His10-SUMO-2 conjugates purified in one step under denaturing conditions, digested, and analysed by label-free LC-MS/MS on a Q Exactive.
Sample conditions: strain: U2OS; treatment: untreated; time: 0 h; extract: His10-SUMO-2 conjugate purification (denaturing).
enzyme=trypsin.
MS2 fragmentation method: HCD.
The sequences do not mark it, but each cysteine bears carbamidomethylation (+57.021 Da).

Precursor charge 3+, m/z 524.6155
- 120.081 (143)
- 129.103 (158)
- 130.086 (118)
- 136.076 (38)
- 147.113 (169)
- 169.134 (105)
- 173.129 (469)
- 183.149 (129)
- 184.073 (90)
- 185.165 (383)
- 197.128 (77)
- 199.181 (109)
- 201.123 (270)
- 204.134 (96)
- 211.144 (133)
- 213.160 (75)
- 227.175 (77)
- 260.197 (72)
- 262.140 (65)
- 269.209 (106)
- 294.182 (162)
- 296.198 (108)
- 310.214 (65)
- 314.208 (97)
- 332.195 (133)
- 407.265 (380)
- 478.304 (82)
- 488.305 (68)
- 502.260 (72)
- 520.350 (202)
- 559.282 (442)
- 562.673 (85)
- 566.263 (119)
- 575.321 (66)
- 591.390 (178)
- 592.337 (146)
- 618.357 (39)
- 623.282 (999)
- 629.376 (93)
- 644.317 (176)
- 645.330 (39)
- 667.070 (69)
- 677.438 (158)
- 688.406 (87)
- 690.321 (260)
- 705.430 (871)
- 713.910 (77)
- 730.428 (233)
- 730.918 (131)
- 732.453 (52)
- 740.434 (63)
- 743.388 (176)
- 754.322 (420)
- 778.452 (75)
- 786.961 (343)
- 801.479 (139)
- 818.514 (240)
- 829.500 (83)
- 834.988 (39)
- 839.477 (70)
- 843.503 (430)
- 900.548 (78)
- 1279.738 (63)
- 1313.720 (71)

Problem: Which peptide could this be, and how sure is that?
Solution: LPPVLANLMGSM(ox)GAGK
Match probability: 0.98

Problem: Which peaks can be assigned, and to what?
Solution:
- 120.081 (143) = n/a
- 129.103 (158) = y1-H2O
- 130.086 (118) = y1-NH3
- 136.076 (38) = n/a
- 147.113 (169) = y1
- 169.134 (105) = int. PV-CO
- 173.129 (469) = n/a
- 183.149 (129) = a2
- 184.073 (90) = n/a
- 185.165 (383) = int. VL-CO
- 197.128 (77) = int. PV
- 199.181 (109) = n/a
- 201.123 (270) = n/a
- 204.134 (96) = y2
- 211.144 (133) = b2
- 213.160 (75) = int. VL
- 227.175 (77) = n/a
- 260.197 (72) = n/a
- 262.140 (65) = n/a
- 269.209 (106) = n/a
- 294.182 (162) = int. PPV
- 296.198 (108) = n/a
- 310.214 (65) = int. PVL
- 314.208 (97) = n/a
- 332.195 (133) = y4
- 407.265 (380) = b4
- 478.304 (82) = int. PPVLA
- 488.305 (68) = n/a
- 502.260 (72) = y6-CH4SO
- 520.350 (202) = b5
- 559.282 (442) = y7-CH4SO
- 562.673 (85) = n/a
- 566.263 (119) = y6
- 575.321 (66) = n/a
- 591.390 (178) = b6
- 592.337 (146) = n/a
- 618.357 (39) = n/a
- 623.282 (999) = y7
- 629.376 (93) = n/a
- 644.317 (176) = n/a
- 645.330 (39) = n/a
- 667.070 (69) = n/a
- 677.438 (158) = a7
- 688.406 (87) = b7-NH3
- 690.321 (260) = y8-CH4SO
- 705.430 (871) = b7
- 713.910 (77) = n/a
- 730.428 (233) = n/a
- 730.918 (131) = n/a
- 732.453 (52) = n/a
- 740.434 (63) = n/a
- 743.388 (176) = n/a
- 754.322 (420) = y8
- 778.452 (75) = n/a
- 786.961 (343) = n/a
- 801.479 (139) = n/a
- 818.514 (240) = b8
- 829.500 (83) = n/a
- 834.988 (39) = n/a
- 839.477 (70) = n/a
- 843.503 (430) = n/a
- 900.548 (78) = n/a
- 1279.738 (63) = n/a
- 1313.720 (71) = n/a

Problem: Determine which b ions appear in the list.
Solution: b2, b4, b5, b6, b7 and b8.

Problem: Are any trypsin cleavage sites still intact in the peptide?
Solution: Missed cleavages: none.

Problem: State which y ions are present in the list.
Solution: y1, y2, y4, y6, y7 and y8.

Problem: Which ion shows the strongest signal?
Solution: The ion observed at m/z 623.282 is y7. It represents the last 7 residues (GSMGAGK), charge 1+.